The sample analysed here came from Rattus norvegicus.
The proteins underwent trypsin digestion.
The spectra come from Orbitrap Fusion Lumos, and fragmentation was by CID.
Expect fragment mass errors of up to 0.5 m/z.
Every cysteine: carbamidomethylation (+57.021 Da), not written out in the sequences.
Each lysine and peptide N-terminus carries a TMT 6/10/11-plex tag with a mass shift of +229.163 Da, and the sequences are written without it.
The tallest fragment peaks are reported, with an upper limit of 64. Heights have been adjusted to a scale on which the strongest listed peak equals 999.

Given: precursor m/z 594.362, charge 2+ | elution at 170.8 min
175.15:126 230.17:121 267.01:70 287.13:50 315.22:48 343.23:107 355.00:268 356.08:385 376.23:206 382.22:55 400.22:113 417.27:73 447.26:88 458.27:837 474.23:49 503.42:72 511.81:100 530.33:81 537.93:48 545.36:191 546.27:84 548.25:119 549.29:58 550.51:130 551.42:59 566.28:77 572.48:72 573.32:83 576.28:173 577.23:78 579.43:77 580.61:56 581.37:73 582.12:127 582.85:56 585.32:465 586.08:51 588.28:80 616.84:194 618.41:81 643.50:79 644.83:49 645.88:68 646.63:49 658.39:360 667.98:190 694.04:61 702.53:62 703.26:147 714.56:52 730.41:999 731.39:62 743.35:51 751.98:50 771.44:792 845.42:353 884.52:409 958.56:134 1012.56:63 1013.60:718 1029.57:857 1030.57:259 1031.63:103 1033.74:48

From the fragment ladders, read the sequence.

Converting the precursor at m/z 594.362 (2+) to neutral mass gives 1186.709 Da.

The y series is read from the C-terminus and starts from water plus a proton (19.018):
y1 175.15: +156.13 = R
y3 417.27: +242.12 = possibly E + L/I, or N + Q
y4 530.33: +113.06 = L/I
y5 643.50: +113.17 = L/I
y6 730.41: +86.91 = S
y7 845.42: +115.01 = D
Last y ion to MH+: 342.30 = L/I with the terminal +229.16

The b series is read from the N-terminus and starts from a proton (1.007):
b1 343.23: +342.22 = L/I with the terminal +229.16
b2 458.27: +115.04 = D
b3 545.36: +87.09 = S
b4 658.39: +113.03 = L/I
b5 771.44: +113.05 = L/I
b6 884.52: +113.08 = L/I
b7 1013.60: +129.08 = E
Gap between the last b ion and the whole peptide (MH+, less water): 156.11 = R

We match the spectrum to LDSLILER, calculated mass 1186.712 Da. Caveat: nothing in these steps tells L from I.

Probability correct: 99%
Peak annotations: 175.15 y1; 417.27 y3; 530.33 y4; 643.50 y5; 730.41 y6; 845.42 y7; 343.23 b1; 458.27 b2; 545.36 b3; 658.39 b4; 771.44 b5; 884.52 b6; 1013.60 b7; 287.13 y2-NH3; 400.22 y3-NH3; 315.22 a1; 585.32 p-H2O++; 546.27 b3 iso1; 731.39 y6 iso1